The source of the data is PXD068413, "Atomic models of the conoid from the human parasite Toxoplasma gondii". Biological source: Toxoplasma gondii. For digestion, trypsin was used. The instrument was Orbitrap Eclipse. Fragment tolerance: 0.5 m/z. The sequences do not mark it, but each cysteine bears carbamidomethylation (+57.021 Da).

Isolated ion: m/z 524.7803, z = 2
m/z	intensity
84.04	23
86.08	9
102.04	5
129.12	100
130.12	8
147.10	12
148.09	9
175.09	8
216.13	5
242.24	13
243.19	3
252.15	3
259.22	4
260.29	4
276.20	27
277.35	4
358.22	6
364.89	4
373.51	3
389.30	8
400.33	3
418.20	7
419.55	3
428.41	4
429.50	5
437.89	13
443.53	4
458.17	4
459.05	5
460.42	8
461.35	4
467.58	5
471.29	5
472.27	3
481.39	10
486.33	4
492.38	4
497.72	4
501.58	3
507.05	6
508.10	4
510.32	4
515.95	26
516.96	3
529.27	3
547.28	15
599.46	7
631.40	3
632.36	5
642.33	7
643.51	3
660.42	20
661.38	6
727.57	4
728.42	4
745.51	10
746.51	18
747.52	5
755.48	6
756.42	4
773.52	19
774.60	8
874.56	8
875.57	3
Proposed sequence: SSKDEILKE (0.99)
Precursor error: +1.2 ppm
Intensity explained: 49%
Organism: Toxoplasma gondii
Observed mass: 1047.546 Da
Order taken from the database: none
Explained peaks: 148.09 y(1); 276.20 y(2); 389.30 y(3); 631.40 y(5); 746.51 y(6); 874.56 y(7); 437.89 y(7)^2; 481.39 y(8)^2; 175.09 b(2); 418.20 b(4); 547.28 b(5); 660.42 b(6); 773.52 b(7); 259.22 y(2)-NH3; 728.42 y(6)-H2O; 400.33 b(4)-H2O; 529.27 b(5)-H2O; 642.33 b(6)-H2O; 755.48 b(7)-H2O; 147.10 a(2); 632.36 a(6); 515.95 p-H2O^2; 86.08 Imm-L/I; 643.51 b(6)-H2O+i; 661.38 b(6)+i; 747.52 y(6)+i; 774.60 b(7)+i; 875.57 y(7)+i